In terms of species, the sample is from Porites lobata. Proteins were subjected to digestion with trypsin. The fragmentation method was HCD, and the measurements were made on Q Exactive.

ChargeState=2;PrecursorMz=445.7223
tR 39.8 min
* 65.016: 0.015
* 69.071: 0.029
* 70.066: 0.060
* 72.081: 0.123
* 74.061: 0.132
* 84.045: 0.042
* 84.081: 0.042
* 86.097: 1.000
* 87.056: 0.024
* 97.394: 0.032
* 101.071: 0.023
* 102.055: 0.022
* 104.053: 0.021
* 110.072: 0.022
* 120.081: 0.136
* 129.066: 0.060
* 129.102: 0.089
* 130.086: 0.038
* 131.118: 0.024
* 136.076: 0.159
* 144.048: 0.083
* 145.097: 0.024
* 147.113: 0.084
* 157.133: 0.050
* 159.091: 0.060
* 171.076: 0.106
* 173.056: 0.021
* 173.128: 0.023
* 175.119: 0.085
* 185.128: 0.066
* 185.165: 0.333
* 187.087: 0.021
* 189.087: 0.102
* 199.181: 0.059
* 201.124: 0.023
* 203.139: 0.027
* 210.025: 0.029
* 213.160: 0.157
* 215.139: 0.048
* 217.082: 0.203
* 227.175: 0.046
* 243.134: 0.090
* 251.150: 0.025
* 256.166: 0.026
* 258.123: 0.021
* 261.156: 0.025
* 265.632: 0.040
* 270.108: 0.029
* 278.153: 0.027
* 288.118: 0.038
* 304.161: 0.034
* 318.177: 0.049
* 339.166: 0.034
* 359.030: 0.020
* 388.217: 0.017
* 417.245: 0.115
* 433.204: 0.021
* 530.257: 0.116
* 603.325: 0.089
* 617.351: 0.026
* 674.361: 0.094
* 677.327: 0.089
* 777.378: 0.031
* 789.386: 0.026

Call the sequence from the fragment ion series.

The precursor m/z of 445.7223 at charge 2+ translates to a neutral mass of 889.430 Da.

y-ion ladder, read starting at the C-terminus, from H2O plus a proton (19.018):
y1 175.119: +156.101 = R
y2 304.161: +129.042 = E
y3 417.245: +113.084 = L/I
y4 603.325: +186.080 = W
y5 674.361: +71.036 = A
y6 789.386: +115.025 = D
Interval from the last y ion to the full peptide (MH+): 101.05 = T

With a proton (1.007) as the starting point, the b ladder from the N-terminus reads:
b2 217.082: +216.075 = a gap consistent with D + T, or E + S
b3 288.118: +71.036 = A

Calculated mass 889.429 Da; matched peptide TDAWIER. The masses do not tell L from I, so that choice is not read from the ladders.

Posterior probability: 0.99
Fragment ions:
- 74.061: a1
- 84.045: immonium E-H2O
- 86.097: immonium L/I
- 102.055: immonium E
- 159.091: immonium W
- 175.119: y1
- 189.087: a2
- 215.139: internal IE-CO
- 217.082: b2
- 243.134: internal IE
- 258.123: internal AW
- 270.108: b3-H2O
- 288.118: b3
- 304.161: y2
- 417.245: y3
- 603.325: y4
- 674.361: y5
- 789.386: y6